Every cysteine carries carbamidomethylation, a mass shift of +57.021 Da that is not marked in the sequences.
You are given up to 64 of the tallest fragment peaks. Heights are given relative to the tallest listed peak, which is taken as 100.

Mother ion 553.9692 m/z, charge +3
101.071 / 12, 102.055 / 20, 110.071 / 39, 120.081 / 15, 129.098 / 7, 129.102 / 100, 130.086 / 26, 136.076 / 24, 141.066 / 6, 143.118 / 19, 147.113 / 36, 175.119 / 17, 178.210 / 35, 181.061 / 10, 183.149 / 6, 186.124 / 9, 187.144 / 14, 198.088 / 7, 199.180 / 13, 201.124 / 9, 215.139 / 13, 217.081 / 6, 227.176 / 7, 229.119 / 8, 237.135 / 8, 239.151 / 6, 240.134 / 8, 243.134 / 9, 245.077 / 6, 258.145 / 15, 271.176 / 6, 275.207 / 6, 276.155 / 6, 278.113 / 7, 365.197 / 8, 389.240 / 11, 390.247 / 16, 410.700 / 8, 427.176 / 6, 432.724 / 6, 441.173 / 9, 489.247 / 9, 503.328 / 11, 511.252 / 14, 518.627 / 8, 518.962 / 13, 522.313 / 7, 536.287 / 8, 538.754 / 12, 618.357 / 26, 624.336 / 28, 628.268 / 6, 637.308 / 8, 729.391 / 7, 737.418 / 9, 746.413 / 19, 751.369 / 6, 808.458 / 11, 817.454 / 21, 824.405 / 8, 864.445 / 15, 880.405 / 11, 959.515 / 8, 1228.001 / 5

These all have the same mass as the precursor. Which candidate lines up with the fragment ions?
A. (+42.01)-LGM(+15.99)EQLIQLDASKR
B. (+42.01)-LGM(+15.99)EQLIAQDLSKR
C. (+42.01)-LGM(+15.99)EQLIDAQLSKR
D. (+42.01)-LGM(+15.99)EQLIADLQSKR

Best fit: B

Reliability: 90%
Interpreted peaks:
  618.357 y5
  817.454 y7
  102.055 E immonium
  746.413 y6
  175.119 y1
  390.247 y3
  101.071 Q immonium
  503.328 y4
  365.197 y6-NH3 2+
  729.391 y6-NH3
  522.313 y9 2+